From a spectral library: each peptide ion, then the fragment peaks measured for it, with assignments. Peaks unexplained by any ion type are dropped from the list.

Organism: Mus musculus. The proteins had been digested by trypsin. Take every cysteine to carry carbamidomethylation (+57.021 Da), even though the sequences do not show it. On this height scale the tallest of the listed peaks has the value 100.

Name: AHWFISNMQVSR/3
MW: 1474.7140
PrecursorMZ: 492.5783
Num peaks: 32
101.071 11 Imm-Q
104.053 53 Imm-M
110.072 41 Imm-H
120.081 37 Imm-F
158.092 13 y1-17
159.091 13 Imm-W
175.119 64 y1
183.112 8 internal IS-18
201.124 11 internal IS
202.083 11 internal SN
209.103 62 b2
236.137 11 y4-18(2+)
245.123 15 y2-17
260.105 9 internal MQ
262.150 40 y2
306.159 9 internal WF-28
334.157 10 internal WF
361.219 100 y3
395.182 76 b3
472.252 31 y4-17
489.277 88 y4
514.255 12 a4
542.250 51 b4
620.318 39 y5
627.338 10 a5
655.335 27 b5
734.359 21 y6
742.361 9 b6
804.369 10 y7-17
821.393 15 y7
838.402 14 b7-18
856.411 12 b7
Estimated probability: 99%

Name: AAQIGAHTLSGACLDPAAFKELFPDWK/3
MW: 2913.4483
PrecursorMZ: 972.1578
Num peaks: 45
101.071 26 Imm-Q
110.072 8 Imm-H
120.081 17 Imm-F
129.102 31 y1-18
130.086 13 y1-17
133.043 20 Imm-C(cam)
141.102 9 internal PA-28
143.082 10 b2
147.113 23 y1
159.092 22 Imm-W
169.098 13 internal PA
213.087 12 internal DP
240.134 21 internal PAA
271.140 36 b3
316.165 11 y2-17
333.192 100 y2
387.202 10 internal PAAF
389.148 13 internal CLD
448.218 8 y3
518.297 7 internal FKEL
545.271 69 y4
621.345 8 a7
640.833 7 y10(2+)
649.346 16 b7
692.340 25 y5
724.881 75 y12(2+)
750.385 16 b8
782.390 7 b16(2+)
805.426 11 y6
845.455 9 b9-18
863.467 14 b9
934.469 20 y7
950.501 12 b10
1007.524 8 b11
1026.482 8 y18(2+)
1062.561 17 y8
1078.559 28 b12
1209.621 21 y9
1238.593 16 b13
1280.655 22 y10
1291.634 9 b25(2+)
1351.685 16 b14
1448.753 42 y12
1466.702 55 b15
1563.776 9 b16
Estimated probability: 99%

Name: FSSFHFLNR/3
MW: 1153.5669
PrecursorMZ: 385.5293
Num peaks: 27
110.071 19 Imm-H
112.087 1 Imm-R-17
120.081 100 Imm-F
147.076 2 internal SS-28
158.092 1 y1-17
175.072 2 internal SS
175.119 6 y1
207.113 11 a2
235.107 3 b2
257.139 3 internal FH-28
272.135 2 y2-17
285.134 5 internal FH
289.161 2 y2
304.128 1 b3-18
343.690 19 y5(2+)
354.155 2 internal SFH-18
372.166 2 internal SFH
402.245 9 y3
417.224 3 y6(2+)
459.196 2 internal SSFH
460.740 3 y7(2+)
504.255 7 y8(2+)
532.287 1 y4-17
549.313 27 y4
606.265 1 b5
686.372 12 y5
833.440 2 y6
Estimated probability: 99%

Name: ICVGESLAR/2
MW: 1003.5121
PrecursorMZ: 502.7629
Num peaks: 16
133.043 6 Imm-C(cam)
158.092 5 y1-17
175.119 21 y1
232.111 20 internal CV-28
246.127 12 a2
246.154 3 y2
260.106 6 internal CV
274.122 35 b2
317.130 3 internal CVG
359.238 3 y3
446.219 3 y8(2+)
446.273 14 y4
575.316 7 y5
632.336 82 y6
731.403 100 y7
891.434 36 y8
Estimated probability: 99%

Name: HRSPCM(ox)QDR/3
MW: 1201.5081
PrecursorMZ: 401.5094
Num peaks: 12
110.072 31 Imm-H
147.587 8 b2(2+)
175.119 26 y1
191.102 5 b3(2+)
290.147 4 y2
319.642 7 b5(2+)
364.170 5 b3-17
380.177 100 prec-64(3+)
418.204 12 y3
478.253 6 b4
565.239 5 y4
661.274 4 y5-64
Estimated probability: 99%

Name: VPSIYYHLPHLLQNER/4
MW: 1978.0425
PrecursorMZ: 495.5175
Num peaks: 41
101.071 7 Imm-Q
110.072 72 Imm-H
136.076 41 Imm-Y
157.097 18 internal PS-28
167.081 10 internal PS-18
169.133 10 a2
173.128 59 internal SI-28
175.119 32 y1
185.091 28 internal PS
197.127 7 b2
199.180 21 internal LL-28
201.123 12 internal SI
207.123 11 internal PH-28
223.155 12 internal HL-28
227.174 8 internal LL
235.118 14 internal PH
251.149 24 internal HL
280.165 8 internal PSI-18
298.177 10 internal PSI
301.129 11 internal YH
414.214 10 internal YHL
418.203 13 y3
455.249 13 y7(2+)
464.193 29 internal YYH
470.751 9 y15(4+)
503.774 25 y8(2+)
528.270 12 y12(3+)
546.262 41 y4
577.276 11 internal IYYH
594.981 11 y14(3+)
624.305 7 internal PSIYY
628.849 7 y10(2+)
659.346 41 y5
710.377 11 y11(2+)
761.364 12 internal PSIYYH
772.436 26 y6
791.914 22 y12(2+)
892.469 17 y7-17
909.495 10 y7
1006.539 100 y8
1119.626 13 y9
Estimated probability: 99%